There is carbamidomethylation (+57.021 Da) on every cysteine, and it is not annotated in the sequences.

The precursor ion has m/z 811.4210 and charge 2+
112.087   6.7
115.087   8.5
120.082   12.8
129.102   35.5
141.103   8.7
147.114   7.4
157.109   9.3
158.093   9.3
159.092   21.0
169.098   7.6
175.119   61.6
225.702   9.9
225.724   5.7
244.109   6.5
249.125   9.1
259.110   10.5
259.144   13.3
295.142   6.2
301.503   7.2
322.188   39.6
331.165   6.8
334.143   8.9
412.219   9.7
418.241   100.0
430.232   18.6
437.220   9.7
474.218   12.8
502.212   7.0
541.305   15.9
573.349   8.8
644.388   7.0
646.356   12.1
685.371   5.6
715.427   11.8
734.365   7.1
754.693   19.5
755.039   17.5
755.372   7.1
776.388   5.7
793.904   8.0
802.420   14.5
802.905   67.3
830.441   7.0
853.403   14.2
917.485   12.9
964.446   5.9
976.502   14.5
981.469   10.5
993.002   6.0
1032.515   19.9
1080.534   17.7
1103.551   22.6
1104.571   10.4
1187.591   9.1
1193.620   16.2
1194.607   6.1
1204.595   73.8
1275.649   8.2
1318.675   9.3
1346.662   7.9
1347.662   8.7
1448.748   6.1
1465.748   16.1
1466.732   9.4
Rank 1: RFASGAGSIELDAATR, almost certain, 99%
Chemical formula: C68H112N22O24
Monoisotopic mass: 1620.8220 Da
Explained intensity: 51%
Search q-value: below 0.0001
Order not shown by the fragments: A3-G5, G7-S8, I9-E10, L11-D12
Peaks accounted for: 175.119 y1 +R, 418.241 y4 +AAT, 646.356 y6 +LD, 1032.515 y10, 1103.551 y11 +A, 1318.675 y14 +ASG, 1465.748 y15 +F, 734.365 b8, 976.502 b10 +IE, 1204.595 b12 +LD, 1275.649 b13 +A, 1346.662 b14 +A, 157.109 y1-H2O, 158.093 y1-NH3, 259.144 y2-NH3, 1187.591 b12-NH3, 802.420 precursor-H2O++, 802.905 precursor-NH3++, 112.087 R-NH3 immonium, 120.082 F immonium, 1347.662 b14 isotope

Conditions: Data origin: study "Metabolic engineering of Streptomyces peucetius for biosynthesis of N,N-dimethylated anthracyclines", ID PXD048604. The sample analysed here came from Streptomyces peucetius subsp. caesius. Digestion protease: trypsin. MS/MS on Q Exactive HF, fragmentation by HCD.